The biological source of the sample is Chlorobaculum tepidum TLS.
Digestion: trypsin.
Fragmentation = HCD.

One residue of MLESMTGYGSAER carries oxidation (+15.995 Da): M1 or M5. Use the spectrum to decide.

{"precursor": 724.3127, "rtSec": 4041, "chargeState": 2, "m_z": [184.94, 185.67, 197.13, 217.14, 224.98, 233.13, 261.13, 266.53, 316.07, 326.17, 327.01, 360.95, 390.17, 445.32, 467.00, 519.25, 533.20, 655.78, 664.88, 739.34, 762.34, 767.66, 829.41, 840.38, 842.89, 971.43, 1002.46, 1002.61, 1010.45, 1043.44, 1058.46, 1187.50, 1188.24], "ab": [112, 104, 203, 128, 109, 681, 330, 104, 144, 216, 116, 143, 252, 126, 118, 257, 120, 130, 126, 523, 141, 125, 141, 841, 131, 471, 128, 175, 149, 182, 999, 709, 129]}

The evidence from y9 at 971.43, y10 at 1058.46 and y11 at 1187.50 fits M1 and not M5. M[Oxidation]LESMTGYGSAER, modified at M1.

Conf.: 0.99
Interpreted peaks: {"y10": 1058.46, "y8": 840.38, "y11": 1187.50, "a2": 233.13, "y7": 739.34, "y9": 971.43, "b2": 261.13, "y5": 519.25, "b3": 390.17, "b3-CH4SO": 326.17, "b2-CH4SO": 197.13}